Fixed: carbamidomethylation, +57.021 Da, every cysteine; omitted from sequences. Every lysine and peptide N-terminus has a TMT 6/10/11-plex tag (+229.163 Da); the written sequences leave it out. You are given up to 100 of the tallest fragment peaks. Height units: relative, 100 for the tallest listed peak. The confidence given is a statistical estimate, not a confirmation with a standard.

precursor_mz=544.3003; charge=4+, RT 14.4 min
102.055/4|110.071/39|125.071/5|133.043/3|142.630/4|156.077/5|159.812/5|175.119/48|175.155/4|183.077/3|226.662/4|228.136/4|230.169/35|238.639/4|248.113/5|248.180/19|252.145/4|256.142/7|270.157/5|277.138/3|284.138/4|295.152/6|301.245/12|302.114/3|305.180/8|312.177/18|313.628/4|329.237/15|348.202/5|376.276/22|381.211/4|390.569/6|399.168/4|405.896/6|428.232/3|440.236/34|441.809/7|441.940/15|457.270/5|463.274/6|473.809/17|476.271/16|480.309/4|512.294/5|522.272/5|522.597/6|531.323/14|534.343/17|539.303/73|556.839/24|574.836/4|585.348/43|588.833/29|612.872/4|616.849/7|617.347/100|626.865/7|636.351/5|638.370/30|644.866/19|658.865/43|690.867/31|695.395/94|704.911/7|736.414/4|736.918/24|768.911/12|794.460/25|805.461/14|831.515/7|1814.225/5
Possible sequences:
1) VM(ox)LKDDGM(ox)VGVVQHR - high, 99%
Mods: oxidation on M2 and oxidation on M8
Elemental formula: C87[13C]8H162N24[15N]2O27S2
Mass error: -1.5 ppm
Explained intensity: 61%
Cleavages seen: 13 of 14
Measured neutral mass: 2173.172 Da
Peaks accounted for: 175.119: y1, 312.177: y2, 440.236: y3, 539.303: y4, 270.157: y4^2, 638.370: y5, 695.395: y6, 348.202: y6^2, 794.460: y7, 329.237: b1, 476.271: b2, 473.809: b4^2, 531.323: b5^2, 588.833: b6^2, 617.347: b7^2, 690.867: b8^2, 768.911: b10^2, 295.152: y2-17, 522.272: y4-17, 301.245: a1, 228.136: int. VQ, 110.071: imm(H), 230.169: cleaved tag

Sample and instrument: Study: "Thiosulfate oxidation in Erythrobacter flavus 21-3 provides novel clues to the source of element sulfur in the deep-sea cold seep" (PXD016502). Organism(s): Qipengyuania flava. Recorded for this sample: strain: 21-3; genome: CP032228; material: cells; genotype: wild type; medium: 2216E marine broth in artificial seawater. Proteins were subjected to digestion with trypsin. Mass spectrometer Q Exactive Plus, fragmentation HCD.